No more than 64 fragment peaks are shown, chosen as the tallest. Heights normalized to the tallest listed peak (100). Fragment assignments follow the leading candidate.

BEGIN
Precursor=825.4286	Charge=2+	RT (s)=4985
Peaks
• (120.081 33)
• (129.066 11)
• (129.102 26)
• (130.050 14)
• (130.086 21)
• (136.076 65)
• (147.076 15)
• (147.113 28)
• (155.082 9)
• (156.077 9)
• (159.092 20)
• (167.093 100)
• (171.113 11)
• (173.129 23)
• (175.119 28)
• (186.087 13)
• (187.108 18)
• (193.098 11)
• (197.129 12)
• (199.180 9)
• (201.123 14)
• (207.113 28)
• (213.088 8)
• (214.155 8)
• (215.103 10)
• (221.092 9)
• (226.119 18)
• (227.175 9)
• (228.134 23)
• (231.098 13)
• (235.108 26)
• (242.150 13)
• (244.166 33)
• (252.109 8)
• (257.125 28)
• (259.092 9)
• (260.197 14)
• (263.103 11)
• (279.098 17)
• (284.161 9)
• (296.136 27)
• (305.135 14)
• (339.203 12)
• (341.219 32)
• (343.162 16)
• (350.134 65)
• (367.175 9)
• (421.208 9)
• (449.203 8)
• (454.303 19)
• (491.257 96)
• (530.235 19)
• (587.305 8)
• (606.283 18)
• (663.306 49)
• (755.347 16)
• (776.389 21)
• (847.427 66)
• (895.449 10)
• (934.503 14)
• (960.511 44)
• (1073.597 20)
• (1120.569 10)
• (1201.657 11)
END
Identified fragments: y1 +R = 175.12 | y5 = 491.26 | y6 +N(deam) = 606.28 | y7 +G = 663.31 | y8 +I = 776.39 | y9 +A = 847.43 | y10 +I = 960.51 | y11 +L = 1073.60 | y12 +Q = 1201.66 | b2 +AY = 235.11 | b3 +D = 350.13 | b4 +V = 449.20 | a2 = 207.11 | a4 = 421.21 | internal AIG = 242.15 | internal VQL = 341.22 | internal DVQ = 343.16 | internal VQLI = 454.30 | immonium Y = 136.08
Possible peptides: {"AYDVQLIAIGN(deam)GTASR": "99%"}
Molecular formula: C71H116N20O25
Calculated monoisotopic mass: 1648.8420 Da
Measured neutral mass: 1648.843 Da
Order not shown by the fragments: A1-Y2, G12-S15

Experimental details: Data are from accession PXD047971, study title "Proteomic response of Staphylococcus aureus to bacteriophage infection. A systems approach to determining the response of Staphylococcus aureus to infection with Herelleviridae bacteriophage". Sampled organism(s): Staphylococcus aureus. Protease for the digest: trypsin. The experiment used Q Exactive HF as its mass spectrometer.